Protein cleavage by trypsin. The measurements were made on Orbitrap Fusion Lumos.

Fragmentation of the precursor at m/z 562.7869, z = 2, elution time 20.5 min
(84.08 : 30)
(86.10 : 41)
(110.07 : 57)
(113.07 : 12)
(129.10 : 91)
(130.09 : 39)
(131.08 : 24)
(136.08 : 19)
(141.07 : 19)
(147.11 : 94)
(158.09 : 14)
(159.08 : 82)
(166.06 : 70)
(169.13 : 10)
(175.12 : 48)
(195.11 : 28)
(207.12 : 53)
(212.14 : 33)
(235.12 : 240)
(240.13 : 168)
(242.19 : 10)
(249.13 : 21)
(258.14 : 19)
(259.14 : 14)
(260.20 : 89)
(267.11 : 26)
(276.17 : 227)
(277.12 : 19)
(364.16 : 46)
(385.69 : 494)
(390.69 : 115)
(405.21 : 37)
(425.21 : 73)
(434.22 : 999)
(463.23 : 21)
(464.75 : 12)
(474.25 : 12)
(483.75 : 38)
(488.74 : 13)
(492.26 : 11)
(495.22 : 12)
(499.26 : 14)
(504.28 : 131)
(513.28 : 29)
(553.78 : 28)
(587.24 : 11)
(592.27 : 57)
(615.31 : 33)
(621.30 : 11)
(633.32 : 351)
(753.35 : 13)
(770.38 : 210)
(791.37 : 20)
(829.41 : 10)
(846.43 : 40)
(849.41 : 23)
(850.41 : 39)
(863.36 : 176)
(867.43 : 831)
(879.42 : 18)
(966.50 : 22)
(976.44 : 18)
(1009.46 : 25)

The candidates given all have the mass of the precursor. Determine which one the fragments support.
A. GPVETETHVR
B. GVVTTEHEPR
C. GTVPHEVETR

Answer: C (GTVPHEVETR). Matched b and y ion counts: 1 for A, 1 for B and 16 for C.

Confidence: firm
Identified fragments:
175.12 y1 +R
276.17 y2 +T
405.21 y3 +E
504.28 y4 +V
633.32 y5 +E
770.38 y6 +H
385.69 y6^2+
867.43 y7 +P
434.22 y7^2+
966.50 y8 +V
483.75 y8^2+
159.08 b2 +GT
258.14 b3 +V
492.26 b5 +PH
621.30 b6 +E
849.41 b8 +VE
158.09 y1-NH3
259.14 y2-NH3
615.31 y5-H2O
753.35 y6-NH3
850.41 y7-NH3
141.07 b2-H2O
240.13 b3-H2O
474.25 b5-H2O
131.08 a2
553.78 parent-H2O^2+
207.12 PH-CO internal
235.12 PH internal
267.11 HE internal
364.16 PHE internal
463.23 VPHE internal
495.22 HEVE internal
592.27 PHEVE internal
110.07 Imm-H